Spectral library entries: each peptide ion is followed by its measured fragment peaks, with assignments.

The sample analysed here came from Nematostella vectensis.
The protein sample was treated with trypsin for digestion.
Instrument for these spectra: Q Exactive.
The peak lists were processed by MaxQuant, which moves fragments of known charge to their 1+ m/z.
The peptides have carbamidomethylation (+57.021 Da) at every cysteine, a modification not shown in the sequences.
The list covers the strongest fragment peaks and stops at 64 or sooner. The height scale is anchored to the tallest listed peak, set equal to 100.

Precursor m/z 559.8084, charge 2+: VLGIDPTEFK
84.0448 (5%)[E-H2O immonium]  84.0813 (7%)[K-NH3 immonium]  86.0970 (87%)[L/I immonium]  87.0557 (2%)  94.9650 (1%)  110.0715 (10%)  112.1331 (1%)  120.0810 (8%)[F immonium]  127.0871 (1%)  129.1023 (17%)[y1-H2O]
130.0650 (1%)  130.0864 (2%)[y1-NH3]  136.0758 (4%)  141.1021 (1%)  143.1179 (8%)[int LG-CO]  147.1126 (6%)[y1]  157.1333 (5%)  159.0916 (6%)  169.0977 (2%)  171.1130 (7%)[int LG]
173.1291 (1%)  175.1190 (5%)  181.0961 (1%)[int PT-H2O]  185.0918 (1%)  185.1648 (100%)[a2]  186.1234 (8%)  197.1271 (1%)  197.1929 (1%)  199.1071 (2%)[int PT]  201.7024 (1%)
213.1596 (34%)[b2]  214.1194 (1%)  215.1389 (1%)  233.1630 (1%)  243.1328 (2%)  252.1094 (1%)  270.1811 (15%)[b3]  284.6543 (1%)  286.1389 (6%)[int GID]  294.1802 (7%)[y2]
310.1387 (2%)[int PTE-H2O]  328.1495 (3%)[int PTE]  355.2712 (2%)  399.2265 (1%)[int LGID]  405.2115 (3%)[y3-H2O]  443.1757 (1%)[int DPTE]  447.2282 (2%)  475.2190 (5%)[int PTEF]  578.6396 (1%)  603.3167 (1%)[y5-H2O]
613.2845 (4%)  621.3238 (62%)[y5]  629.3472 (1%)  736.3500 (18%)[y6]  760.3504 (2%)  849.4330 (2%)[y7]  904.5437 (1%)  906.4548 (65%)[y8]  1019.5356 (4%)[y9]
Chance of being right: 99%

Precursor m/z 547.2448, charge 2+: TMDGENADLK
113.0710 (3%)  120.0810 (3%)  129.1025 (8%)[y1-H2O]  130.0859 (3%)[y1-NH3]  133.0433 (3%)  136.0756 (12%)  145.0970 (17%)  147.1129 (7%)[y1]  157.0973 (77%)  159.1126 (5%)
173.0921 (12%)  181.0974 (3%)  187.1080 (1%)  205.1005 (68%)[a2]  207.1130 (5%)  226.1555 (3%)  233.0954 (14%)[b2]  235.1069 (2%)  242.1135 (3%)  244.1657 (16%)
247.0747 (3%)[int MD]  260.1238 (1%)  260.1967 (13%)[y2]  292.1292 (1%)  301.1149 (3%)[int GEN]  315.2027 (1%)  348.1207 (5%)[b3]  375.2234 (4%)[y3]  404.1968 (2%)  431.6740 (1%)
439.6882 (1%)  440.1837 (1%)  446.2628 (2%)[y4]  461.1608 (3%)  475.2314 (6%)  487.1786 (3%)  537.7669 (1%)  558.2872 (2%)  560.3057 (9%)[y5]  585.1829 (2%)
585.2800 (1%)  586.2674 (3%)  602.2047 (6%)  603.2920 (6%)  635.2938 (2%)  669.3184 (1%)  686.3452 (8%)  689.3438 (1%)[y6]  698.2731 (2%)  714.3264 (3%)
715.3107 (5%)  730.4147 (1%)  731.3510 (7%)  746.3672 (25%)[y7]  793.2770 (3%)  794.2758 (3%)  833.4119 (4%)  843.3821 (6%)[y8-H2O]  861.3936 (100%)[y8]  862.2462 (1%)
920.4456 (17%)  992.4423 (7%)[y9]  1161.5299 (17%)  1272.5614 (2%)
Chance of being right: 99%

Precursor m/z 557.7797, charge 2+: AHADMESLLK
84.0449 (17%)[E-H2O immonium]  84.0813 (39%)[K-NH3 immonium]  86.0969 (91%)[L/I immonium]  101.0714 (17%)  102.0552 (21%)[E immonium]  110.0714 (18%)[H immonium]  116.0707 (7%)  120.0810 (16%)  129.1023 (84%)[y1-H2O]  130.0651 (7%)
130.0863 (23%)[y1-NH3]  133.0431 (18%)  136.0758 (100%)  147.1127 (43%)[y1]  155.0810 (6%)  159.0915 (13%)  159.1127 (7%)  166.0611 (9%)  173.1288 (9%)  175.1191 (29%)
181.1085 (11%)[a2]  182.0921 (8%)  183.0764 (7%)  186.1233 (6%)  187.1072 (9%)  192.0768 (17%)  199.1804 (7%)  201.1231 (8%)  207.1127 (7%)  209.1031 (52%)[b2]
213.1594 (6%)  217.1180 (10%)  218.1495 (8%)  219.1128 (14%)  240.1340 (10%)  249.1594 (24%)  258.1460 (9%)  260.1971 (7%)[y2]  267.1159 (15%)  277.1543 (8%)
280.1401 (6%)[b3]  303.2138 (11%)  341.2174 (6%)  437.2505 (8%)  501.2446 (6%)  530.2190 (7%)  549.3030 (6%)  549.7529 (31%)  601.2551 (6%)  617.2800 (6%)
625.3116 (20%)  627.3572 (12%)  660.3116 (25%)  716.3465 (12%)  730.4564 (7%)  756.3970 (6%)  788.3701 (12%)  815.4187 (6%)  820.3395 (10%)  906.4563 (26%)[y8]
917.4160 (11%)  1043.5208 (23%)[y9]  1079.5149 (9%)  1115.6361 (61%)
Chance of being right: 99%